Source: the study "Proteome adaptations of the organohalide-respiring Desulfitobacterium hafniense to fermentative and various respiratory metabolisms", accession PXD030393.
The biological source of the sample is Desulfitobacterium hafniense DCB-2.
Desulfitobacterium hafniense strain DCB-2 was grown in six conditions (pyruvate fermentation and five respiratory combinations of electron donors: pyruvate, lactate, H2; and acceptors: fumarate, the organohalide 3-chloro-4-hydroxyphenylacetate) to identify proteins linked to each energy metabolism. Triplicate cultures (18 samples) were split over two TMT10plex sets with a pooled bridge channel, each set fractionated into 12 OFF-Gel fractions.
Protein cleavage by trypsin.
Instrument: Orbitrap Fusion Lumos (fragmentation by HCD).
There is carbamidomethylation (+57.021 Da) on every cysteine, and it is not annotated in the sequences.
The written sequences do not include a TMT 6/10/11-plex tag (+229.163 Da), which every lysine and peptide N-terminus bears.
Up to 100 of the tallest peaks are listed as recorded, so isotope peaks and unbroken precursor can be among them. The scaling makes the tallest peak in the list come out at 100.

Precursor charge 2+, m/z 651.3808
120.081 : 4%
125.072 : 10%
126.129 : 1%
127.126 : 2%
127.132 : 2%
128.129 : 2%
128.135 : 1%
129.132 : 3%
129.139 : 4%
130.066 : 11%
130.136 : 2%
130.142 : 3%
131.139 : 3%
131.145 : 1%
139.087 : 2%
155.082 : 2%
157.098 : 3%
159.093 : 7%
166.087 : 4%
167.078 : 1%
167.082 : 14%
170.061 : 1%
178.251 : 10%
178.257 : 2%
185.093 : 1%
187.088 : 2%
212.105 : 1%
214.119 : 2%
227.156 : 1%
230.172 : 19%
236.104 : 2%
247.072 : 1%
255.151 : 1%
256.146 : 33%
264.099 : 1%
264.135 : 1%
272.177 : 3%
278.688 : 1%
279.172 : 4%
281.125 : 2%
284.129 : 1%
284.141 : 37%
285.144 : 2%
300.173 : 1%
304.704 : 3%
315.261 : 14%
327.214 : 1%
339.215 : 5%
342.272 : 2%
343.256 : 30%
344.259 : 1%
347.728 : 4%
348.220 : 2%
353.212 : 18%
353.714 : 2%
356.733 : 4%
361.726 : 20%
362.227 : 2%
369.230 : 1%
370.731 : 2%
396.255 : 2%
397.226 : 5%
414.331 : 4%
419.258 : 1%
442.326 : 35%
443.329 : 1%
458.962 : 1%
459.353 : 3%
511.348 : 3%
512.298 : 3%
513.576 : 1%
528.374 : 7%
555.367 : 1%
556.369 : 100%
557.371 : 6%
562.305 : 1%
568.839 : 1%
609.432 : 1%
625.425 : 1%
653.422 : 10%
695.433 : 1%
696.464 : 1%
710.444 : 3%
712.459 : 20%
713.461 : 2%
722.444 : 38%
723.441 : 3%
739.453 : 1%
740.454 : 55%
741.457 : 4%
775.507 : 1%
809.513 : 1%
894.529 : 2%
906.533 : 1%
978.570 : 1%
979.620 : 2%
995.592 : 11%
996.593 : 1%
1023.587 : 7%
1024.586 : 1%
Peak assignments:
- y1, 166.087
- y2, 279.172
- y4, 562.305
- b1, 343.256
- b2, 442.326
- b3, 556.369
- b4, 653.422
- b5, 740.454
- b7, 1023.587
- b5-H2O, 722.444
- a1, 315.261
- a2, 414.331
- a3, 528.374
- a4, 625.425
- a5, 712.459
- a7, 995.592
- int PS-CO, 157.098
- int PS-H2O, 167.082
- int PS, 185.093
- int NP, 212.105
- int VN, 214.119
- int PW-CO, 256.146
- int WL-CO, 272.177
- int PW, 284.141
- int WL, 300.173
- int PWL, 397.226
- F immonium, 120.081
- W immonium, 159.093
- tag ion, 230.172
- reporter ion, 126.129
- reporter ion, 127.126
- reporter ion, 127.132
- reporter ion, 128.129
- reporter ion, 128.135
- reporter ion, 129.132
- reporter ion, 129.139
- reporter ion, 130.136
- reporter ion, 130.142
- reporter ion, 131.139
- reporter ion, 131.145
- int PW isotope, 285.144
- b1 isotope, 344.259
- b2 isotope, 443.329
- b3 isotope, 557.371
- a5 isotope, 713.461
- b5-H2O isotope, 723.441
- b5 isotope, 741.457
- a7 isotope, 996.593
- b7 isotope, 1024.586
Putative peptide: IVNPSPWLF, 99%
Modifications: only the fixed ones
Elemental formula: C62[13C]4H97N12[15N]O14
Theoretical neutral mass: 1300.7382 Da
Precursor error: +6.8 ppm
Bond coverage: 7 of 8
Observed mass: 1300.747 Da
Cleavage: one end was not made by the enzyme